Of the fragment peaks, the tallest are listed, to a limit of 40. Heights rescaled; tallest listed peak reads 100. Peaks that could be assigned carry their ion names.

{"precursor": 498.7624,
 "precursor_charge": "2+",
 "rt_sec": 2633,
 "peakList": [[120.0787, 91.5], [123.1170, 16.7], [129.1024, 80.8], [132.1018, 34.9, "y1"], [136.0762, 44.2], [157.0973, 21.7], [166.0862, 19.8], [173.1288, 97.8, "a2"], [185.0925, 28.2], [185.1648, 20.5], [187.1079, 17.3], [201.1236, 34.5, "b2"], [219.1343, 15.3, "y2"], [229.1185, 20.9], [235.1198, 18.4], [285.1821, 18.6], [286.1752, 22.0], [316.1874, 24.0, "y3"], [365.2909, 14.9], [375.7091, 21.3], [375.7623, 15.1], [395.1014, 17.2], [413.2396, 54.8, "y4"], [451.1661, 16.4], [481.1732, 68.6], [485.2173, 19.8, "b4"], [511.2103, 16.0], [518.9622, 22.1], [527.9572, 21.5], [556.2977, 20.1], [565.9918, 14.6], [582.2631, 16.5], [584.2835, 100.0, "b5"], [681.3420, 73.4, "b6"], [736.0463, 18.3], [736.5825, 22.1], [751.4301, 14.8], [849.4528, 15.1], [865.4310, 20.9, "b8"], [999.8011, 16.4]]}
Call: SLM[+15.9949]HVPPSL (prob. 98%)
Backbone bonds with an ion: 6 of 8; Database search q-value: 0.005; Protein match: TIP41-like protein (TIPRL, O75663); Protein positions: 223-231; Taxon: Homo sapiens; Measured neutral mass: 995.510 Da; Residues the ladder does not order: S1-L2, M3-H4

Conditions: Sample species: Homo sapiens. The sample: strain: SU-DIPG35; material: cultured cells; health: diffuse intrinsic pontine glioma; medium: tumor stem medium; extract: HLA-A2 peptide pull-down (BB7.2); method: Q Exactive Plus, nanoLC-MS/MS DDA. Protease: none.